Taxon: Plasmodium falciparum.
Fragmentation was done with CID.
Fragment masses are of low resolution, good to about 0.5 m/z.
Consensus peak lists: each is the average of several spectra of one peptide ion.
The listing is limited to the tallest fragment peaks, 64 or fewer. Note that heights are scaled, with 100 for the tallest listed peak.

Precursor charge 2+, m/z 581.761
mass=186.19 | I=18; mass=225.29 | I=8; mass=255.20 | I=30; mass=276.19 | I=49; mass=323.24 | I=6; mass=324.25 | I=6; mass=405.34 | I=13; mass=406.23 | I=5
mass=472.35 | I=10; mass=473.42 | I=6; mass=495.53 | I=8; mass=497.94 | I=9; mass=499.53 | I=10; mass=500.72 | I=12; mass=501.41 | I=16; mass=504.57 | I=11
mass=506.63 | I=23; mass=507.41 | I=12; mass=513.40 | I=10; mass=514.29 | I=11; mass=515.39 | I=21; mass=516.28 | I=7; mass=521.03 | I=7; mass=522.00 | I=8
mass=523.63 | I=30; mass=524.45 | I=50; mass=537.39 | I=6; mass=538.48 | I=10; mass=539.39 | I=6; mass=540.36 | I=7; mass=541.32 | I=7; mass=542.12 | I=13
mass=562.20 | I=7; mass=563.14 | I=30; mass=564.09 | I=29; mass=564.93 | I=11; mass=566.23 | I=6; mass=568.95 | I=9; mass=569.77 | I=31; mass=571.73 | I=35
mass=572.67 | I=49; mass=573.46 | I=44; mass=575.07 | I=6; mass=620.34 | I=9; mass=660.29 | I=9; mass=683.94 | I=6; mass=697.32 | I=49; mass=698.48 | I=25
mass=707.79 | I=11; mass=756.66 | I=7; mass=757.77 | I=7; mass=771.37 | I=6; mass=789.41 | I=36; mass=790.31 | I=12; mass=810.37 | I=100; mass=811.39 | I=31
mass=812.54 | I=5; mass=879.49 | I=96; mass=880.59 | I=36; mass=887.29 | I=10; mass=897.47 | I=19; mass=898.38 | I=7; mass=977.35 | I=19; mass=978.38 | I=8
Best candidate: GKS(+79.97)LYEETR
Match probability: 99%
Theoretical neutral mass: 1161.5067 Da | Matched intensity: 49%
Interpreted peaks:
186.19	b(2)
255.20	b(3)-H3PO4
276.19	y(2)
405.34	y(3)
572.67	precursor-H2O^2
660.29	b(6)-H3PO4
697.32	y(5)
698.48	y(5) isotope
789.41	b(7)-H3PO4
790.31	b(7)-H3PO4 isotope
810.37	y(6)
811.39	y(6) isotope
879.49	y(7)-H3PO4
880.59	y(7)-H3PO4 isotope
887.29	b(7)
977.35	y(7)
978.38	y(7) isotope